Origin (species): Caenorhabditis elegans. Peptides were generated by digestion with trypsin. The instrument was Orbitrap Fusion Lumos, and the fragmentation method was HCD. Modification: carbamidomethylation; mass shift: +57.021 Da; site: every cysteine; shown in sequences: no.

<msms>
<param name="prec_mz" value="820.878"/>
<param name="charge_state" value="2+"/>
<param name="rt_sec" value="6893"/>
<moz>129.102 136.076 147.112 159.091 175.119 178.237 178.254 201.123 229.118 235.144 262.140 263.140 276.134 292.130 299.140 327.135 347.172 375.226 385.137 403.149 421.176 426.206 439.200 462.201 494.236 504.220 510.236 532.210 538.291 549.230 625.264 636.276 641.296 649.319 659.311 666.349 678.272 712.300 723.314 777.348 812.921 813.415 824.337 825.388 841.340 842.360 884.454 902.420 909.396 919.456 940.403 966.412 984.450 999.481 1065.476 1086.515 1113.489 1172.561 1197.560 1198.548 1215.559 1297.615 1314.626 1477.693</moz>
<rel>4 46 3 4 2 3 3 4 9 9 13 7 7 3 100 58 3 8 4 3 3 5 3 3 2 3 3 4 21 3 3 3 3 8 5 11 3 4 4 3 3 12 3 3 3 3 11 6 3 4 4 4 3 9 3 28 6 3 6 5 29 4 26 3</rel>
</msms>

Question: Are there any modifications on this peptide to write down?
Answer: No, nothing to report.

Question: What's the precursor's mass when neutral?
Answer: Using (m/z − 1.00728) × 2, the mass is 1639.741 Da.

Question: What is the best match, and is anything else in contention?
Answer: YYVESDAFQYIDK (confidence 0.99)

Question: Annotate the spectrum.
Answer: 147.11 is y1, 262.14 is y2, 375.23 is y3, 538.29 is y4, 666.35 is y5, 813.42 is y6, 884.45 is y7, 999.48 is y8, 1086.52 is y9, 1215.56 is y10, 1314.63 is y11, 1477.69 is y12, 327.14 is b2, 426.21 is b3, 129.10 is y1-H2O, 649.32 is y5-NH3, 299.14 is a2, 201.12 is VE-CO internal, 229.12 is VE internal, 235.14 is YV-CO internal, 263.14 is YV internal, 276.13 is FQ internal, 292.13 is QY internal, 347.17 is AFQ internal, 403.15 is ESDA internal, 421.18 is SDAF internal, 439.20 is FQY internal, 462.20 is DAFQ internal, 510.24 is AFQY internal, 136.08 is Imm-Y
Further peaks fit a co-eluting peptide: LVSSPCCIVTSEYGWSANM[Oxidation]ER [z=3] - 175.12 is y1, 636.28 is y5, 723.31 is y6, 909.40 is y7, 966.41 is y8